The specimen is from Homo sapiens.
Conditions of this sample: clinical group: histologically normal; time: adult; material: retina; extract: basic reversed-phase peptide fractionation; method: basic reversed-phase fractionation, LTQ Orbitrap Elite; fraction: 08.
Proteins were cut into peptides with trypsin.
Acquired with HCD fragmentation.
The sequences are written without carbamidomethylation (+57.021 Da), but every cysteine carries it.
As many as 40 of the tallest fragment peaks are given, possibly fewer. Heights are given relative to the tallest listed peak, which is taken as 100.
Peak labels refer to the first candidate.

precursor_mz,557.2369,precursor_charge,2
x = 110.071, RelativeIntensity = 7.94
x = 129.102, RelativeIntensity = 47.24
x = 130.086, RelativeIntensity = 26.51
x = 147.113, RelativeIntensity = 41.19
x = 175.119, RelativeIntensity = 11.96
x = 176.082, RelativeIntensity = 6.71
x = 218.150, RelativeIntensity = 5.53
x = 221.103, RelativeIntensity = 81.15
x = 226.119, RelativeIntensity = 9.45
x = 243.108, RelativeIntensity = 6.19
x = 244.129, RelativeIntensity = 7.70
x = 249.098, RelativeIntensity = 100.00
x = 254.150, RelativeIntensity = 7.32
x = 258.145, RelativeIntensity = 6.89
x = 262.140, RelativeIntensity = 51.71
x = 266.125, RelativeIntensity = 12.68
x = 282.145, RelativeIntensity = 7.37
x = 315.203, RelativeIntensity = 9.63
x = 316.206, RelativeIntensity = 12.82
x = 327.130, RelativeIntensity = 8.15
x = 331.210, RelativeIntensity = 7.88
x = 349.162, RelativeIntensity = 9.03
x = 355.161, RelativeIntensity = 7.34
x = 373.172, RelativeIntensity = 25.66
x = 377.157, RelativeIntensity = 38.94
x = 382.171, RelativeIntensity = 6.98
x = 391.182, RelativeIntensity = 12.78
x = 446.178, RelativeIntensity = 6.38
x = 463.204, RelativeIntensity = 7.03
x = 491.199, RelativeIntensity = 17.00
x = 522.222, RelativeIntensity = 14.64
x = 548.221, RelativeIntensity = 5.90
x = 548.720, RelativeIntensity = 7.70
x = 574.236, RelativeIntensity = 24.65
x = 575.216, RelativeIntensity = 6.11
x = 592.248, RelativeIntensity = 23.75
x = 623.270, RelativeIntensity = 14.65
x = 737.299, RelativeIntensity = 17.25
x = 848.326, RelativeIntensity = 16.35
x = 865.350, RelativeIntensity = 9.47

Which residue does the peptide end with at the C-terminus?
Lysine, symbol K.

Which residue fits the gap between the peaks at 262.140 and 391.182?
Gap of 129.042 observed, consistent with residue mass 129.043 for glutamate (E).

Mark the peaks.
imm H at 110.071; y1-H2O at 129.102; y1-NH3 at 130.086; y1 at 147.113; a2 at 221.103; int(QN) at 243.108; y2-H2O at 244.129; b2 at 249.098; y2 at 262.140; int(HQ) at 266.125; a3 at 349.162; y3-H2O at 373.172; b3 at 377.157; y3 at 391.182; a4 at 463.204; b4 at 491.199; y4 at 522.222; prec-NH3++ at 548.720; b5-H2O at 574.236; b5-NH3 at 575.216; b5 at 592.248; y5 at 623.270

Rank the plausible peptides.
1) [-17.0265]-QHQNTMEDK [almost certain, 99%]

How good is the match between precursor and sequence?
Calculation gives m/z 557.2351, hence an error of +3.2 ppm.

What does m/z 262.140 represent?
Peak m/z 262.140 -> y2: the last 2 residues (DK), charge 1+.